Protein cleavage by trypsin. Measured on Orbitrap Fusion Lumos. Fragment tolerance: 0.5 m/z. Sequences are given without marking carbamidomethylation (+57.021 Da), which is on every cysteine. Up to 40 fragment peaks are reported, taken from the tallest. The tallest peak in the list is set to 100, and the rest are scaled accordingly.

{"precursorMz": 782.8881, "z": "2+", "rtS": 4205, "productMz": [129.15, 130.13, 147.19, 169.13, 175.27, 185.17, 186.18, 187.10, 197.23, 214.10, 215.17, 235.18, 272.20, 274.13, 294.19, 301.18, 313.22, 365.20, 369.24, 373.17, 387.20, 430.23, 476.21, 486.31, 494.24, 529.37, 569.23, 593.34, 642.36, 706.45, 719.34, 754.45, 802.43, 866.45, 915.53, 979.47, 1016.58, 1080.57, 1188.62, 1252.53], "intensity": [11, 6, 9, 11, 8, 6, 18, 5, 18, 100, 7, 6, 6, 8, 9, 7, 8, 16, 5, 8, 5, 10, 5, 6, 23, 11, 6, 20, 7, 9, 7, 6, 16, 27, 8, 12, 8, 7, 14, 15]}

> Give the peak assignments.
147.19 → y1
294.19 → y2
365.20 → y3
494.24 → y4
593.34 → y5
706.45 → y6
866.45 → y7
979.47 → y8
1080.57 → y9
1252.53 → y11
214.10 → b2
313.22 → b3
129.15 → y1-H2O
476.21 → y4-H2O
197.23 → b2-NH3
569.23 → b6-NH3
186.18 → a2

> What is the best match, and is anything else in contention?
VNVGDTLCIVEAM[+15.9949]K, 99%

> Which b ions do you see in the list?
b2 and b3.

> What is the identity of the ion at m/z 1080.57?
m/z 1080.57 is assigned as y9, that is, the last 9 residues (TLCIVEAMK), charge 1+.

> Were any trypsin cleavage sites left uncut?
None.

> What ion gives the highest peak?
m/z: 214.10 | Ion: b2 | Description: the first 2 residues (VN), charge 1+